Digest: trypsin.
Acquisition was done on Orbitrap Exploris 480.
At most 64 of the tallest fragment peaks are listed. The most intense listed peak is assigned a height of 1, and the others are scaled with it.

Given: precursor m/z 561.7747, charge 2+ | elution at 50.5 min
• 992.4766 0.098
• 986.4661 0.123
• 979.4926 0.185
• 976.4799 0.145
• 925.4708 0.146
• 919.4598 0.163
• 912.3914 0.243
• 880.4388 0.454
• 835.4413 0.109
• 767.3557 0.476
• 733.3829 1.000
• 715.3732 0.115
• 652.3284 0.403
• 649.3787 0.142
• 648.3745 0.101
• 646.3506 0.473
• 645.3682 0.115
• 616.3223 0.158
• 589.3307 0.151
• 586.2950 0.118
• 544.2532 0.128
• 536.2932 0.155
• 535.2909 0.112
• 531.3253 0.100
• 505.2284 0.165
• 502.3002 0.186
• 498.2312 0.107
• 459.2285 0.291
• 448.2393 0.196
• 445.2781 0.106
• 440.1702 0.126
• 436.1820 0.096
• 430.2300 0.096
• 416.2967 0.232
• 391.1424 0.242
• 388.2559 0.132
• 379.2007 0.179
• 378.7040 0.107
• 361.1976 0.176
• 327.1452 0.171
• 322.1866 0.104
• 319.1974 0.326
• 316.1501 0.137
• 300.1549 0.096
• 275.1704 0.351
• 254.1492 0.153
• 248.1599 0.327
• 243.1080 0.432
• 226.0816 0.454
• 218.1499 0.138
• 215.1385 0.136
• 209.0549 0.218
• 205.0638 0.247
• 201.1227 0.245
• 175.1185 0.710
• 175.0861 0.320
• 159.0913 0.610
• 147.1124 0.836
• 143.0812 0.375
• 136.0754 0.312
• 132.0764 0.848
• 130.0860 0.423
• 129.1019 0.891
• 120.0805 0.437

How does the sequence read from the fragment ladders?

Precursor (2+) at m/z 561.7747: neutral mass 1121.535 Da.

y series, C-terminal end first, starting from the mass of water plus a proton (19.018):
y1 147.1124: +128.0946 = K
y2 248.1599: +101.0475 = T
y3 319.1974: +71.0375 = A
y4 448.2393: +129.0419 = E
y6 652.3284: +204.0891 = maybe F + G; order not shown
y7 767.3557: +115.0273 = D
y8 880.4388: +113.0831 = L/I
From the last y ion to the whole peptide (MH+): 242.10 = maybe N + Q; order not shown

Combined: <242.10>LD<204.0891>EATK. These steps give only the mass of each gap. Read L as L or I.

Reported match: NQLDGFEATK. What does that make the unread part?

242.10 = NQ (calculated 242.102)
204.0891 = GF (calculated 204.090)
Whole peptide: calculated 1121.535 Da, measured 1121.535.

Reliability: 0.99
Assignments:
- 120.0805: immonium F
- 129.1019: y1-H2O
- 130.0860: y1-NH3
- 147.1124: y1
- 226.0816: b2-NH3
- 243.1080: b2
- 248.1599: y2
- 319.1974: y3
- 430.2300: y4-H2O
- 448.2393: y4
- 652.3284: y6
- 767.3557: y7
- 880.4388: y8